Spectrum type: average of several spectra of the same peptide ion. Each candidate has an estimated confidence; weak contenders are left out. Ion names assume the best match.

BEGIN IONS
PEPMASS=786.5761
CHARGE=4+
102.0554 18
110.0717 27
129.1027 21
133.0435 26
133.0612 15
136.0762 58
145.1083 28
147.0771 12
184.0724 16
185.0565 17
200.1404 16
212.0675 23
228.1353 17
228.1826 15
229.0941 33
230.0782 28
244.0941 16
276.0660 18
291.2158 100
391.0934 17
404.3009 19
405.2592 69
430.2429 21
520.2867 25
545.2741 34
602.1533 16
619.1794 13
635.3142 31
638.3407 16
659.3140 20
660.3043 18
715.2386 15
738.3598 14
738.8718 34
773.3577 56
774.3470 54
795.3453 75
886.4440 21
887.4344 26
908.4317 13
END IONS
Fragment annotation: 133.0435 imm. C(cam); 145.1083 cleaved tag; 200.1404 int. NI-CO; 228.1353 int. NI; 229.0941 int. NN; 230.0782 int. DN; 276.0660 int. C[Carbamidomethyl]D; 291.2158 y1; 391.0934 int. C[Carbamidomethyl]DD; 405.2592 y2; 430.2429 b3; 520.2867 y3; 545.2741 b4; 635.3142 y4; 659.3140 b5; 773.3577 b6; 795.3453 y5; 886.4440 b7; 908.4317 y6
First choice: [iTRAQ4plex]-IGDDNNIC[Carbamidomethyl]DDNNIC[Carbamidomethyl]DDNNIC[Carbamidomethyl]DDNK[iTRAQ4plex] (0.90)
Modified residues: an iTRAQ 4-plex tag on the N-terminus, carbamidomethylation on C8, carbamidomethylation on C14, carbamidomethylation on C20 and an iTRAQ 4-plex tag on K24 | Chemical formula: C115[13C]6H191N37[15N]2O53S3 | Calculated monoisotopic mass: 3142.2754 Da | Share of listed intensity explained: 58% | Order taken from the database: I1-D3, C8-N18

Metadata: organism=Plasmodium falciparum. Note that fragmentation was by HCD.